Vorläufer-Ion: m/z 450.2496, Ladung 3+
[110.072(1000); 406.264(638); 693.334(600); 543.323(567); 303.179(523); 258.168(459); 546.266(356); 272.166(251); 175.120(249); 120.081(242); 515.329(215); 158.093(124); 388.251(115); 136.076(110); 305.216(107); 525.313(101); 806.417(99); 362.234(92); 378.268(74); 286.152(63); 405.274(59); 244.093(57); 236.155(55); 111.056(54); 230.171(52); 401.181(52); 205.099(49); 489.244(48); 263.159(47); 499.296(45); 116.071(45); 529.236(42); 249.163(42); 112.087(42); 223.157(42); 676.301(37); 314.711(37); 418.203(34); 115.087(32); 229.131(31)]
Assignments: y_1 = 175.12, y_3 = 303.18, y_4 = 418.20, y_5 = 489.24, y_6 = 546.27, y_7 = 693.33, y_8 = 806.42, b_1 = 406.26, b_2 = 543.32, b_2++ = 272.17, y_1-NH3 = 158.09, y_2-NH3 = 229.13, y_3-NH3 = 286.15, y_4-NH3 = 401.18, y_6-NH3 = 529.24, b_2-H2O = 525.31, b_2-H2O++ = 263.16, a_1 = 378.27, a_2 = 515.33, internal FG = 205.10, internal GAD = 244.09, imm(H) = 110.07, imm(R-NH3) = 112.09, imm(F) = 120.08, tag ion = 305.22
Putative peptide: (tmtpro)-THIFGADGAR
P(correct): 99%
Modifications: a TMTpro tag on the N-terminus; Elemental formula: C53[13C]7H94N16[15N]2O17; Calculated mass: 1347.7220 Da; Share of listed intensity explained: 81%; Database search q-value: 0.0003; Measured neutral mass: 1347.727 Da; Residues whose order the peaks leave open: G8-A9

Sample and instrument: Organism(s): Mus musculus. Experimental condition: material: medial prefrontal cortex. Digestion protease: trypsin. Data were collected on Orbitrap Fusion Lumos.